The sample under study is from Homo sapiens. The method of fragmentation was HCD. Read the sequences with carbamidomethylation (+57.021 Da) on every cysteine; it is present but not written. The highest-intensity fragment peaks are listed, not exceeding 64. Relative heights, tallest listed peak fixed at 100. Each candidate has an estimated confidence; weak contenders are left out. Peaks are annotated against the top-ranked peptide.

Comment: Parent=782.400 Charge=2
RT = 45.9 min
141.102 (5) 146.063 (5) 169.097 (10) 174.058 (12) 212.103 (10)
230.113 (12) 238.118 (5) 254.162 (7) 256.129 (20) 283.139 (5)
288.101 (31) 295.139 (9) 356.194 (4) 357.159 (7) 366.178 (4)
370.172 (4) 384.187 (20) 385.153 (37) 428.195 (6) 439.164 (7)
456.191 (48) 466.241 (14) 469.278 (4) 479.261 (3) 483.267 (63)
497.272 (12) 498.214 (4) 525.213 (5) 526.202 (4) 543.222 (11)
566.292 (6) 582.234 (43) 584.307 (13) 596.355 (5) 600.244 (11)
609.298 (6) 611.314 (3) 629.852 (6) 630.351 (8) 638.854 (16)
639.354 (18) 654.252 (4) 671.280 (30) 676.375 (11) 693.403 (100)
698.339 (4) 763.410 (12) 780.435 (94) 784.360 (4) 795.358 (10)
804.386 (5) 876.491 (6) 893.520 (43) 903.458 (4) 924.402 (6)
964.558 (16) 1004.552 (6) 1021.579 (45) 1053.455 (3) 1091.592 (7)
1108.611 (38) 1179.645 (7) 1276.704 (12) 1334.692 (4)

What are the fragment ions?
141.102 [PA-28 internal], 146.063 [a1], 169.097 [PA internal], 174.058 [b1], 212.103 [y2-18], 230.113 [y2], 238.118 [PAS-18 internal], 254.162 [PR internal], 256.129 [PAS internal], 283.139 [NPA internal], 288.101 [b2], 357.159 [a3], 370.172 [NPAS internal], 384.187 [PASGA internal], 385.153 [b3], 428.195 [a4], 439.164 [b4-17], 456.191 [b4], 466.241 [y4-17], 483.267 [y4], 497.272 [PASGAL internal], 525.213 [b5-18], 526.202 [b5-17], 543.222 [b5], 582.234 [b6-18], 596.355 [y5], 600.244 [b6], 629.852 [y13-18^2+], 630.351 [y13-18^2+ isotope], 638.854 [y13^2+], 639.354 [y13^2+ isotope], 654.252 [b7-17], 671.280 [b7], 676.375 [y6-17], 693.403 [y6], 763.410 [y7-17], 780.435 [y7], 784.360 [b8], 876.491 [y8-17], 893.520 [y8], 964.558 [y9], 1004.552 [y10-17], 1021.579 [y10], 1091.592 [y11-17], 1108.611 [y11], 1179.645 [y12], 1276.704 [y13], 1334.692 [b13]

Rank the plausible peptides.
(+42.01)-MNPASGALSPLPRPN (0.99)

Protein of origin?
AMMECR1-like protein (AMMECR1L, Q6DCA0), residues 79 to 93.

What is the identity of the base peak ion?
You are looking at y6 at m/z 693.403, which corresponds to the last 6 residues (PLPRPN), charge 1+.

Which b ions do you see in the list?
b1, b2, b3, b4, b5, b6, b7, b8 and b13.

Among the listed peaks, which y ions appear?
y2, y4, y5, y6, y7, y8, y9, y10, y11, y12 and y13.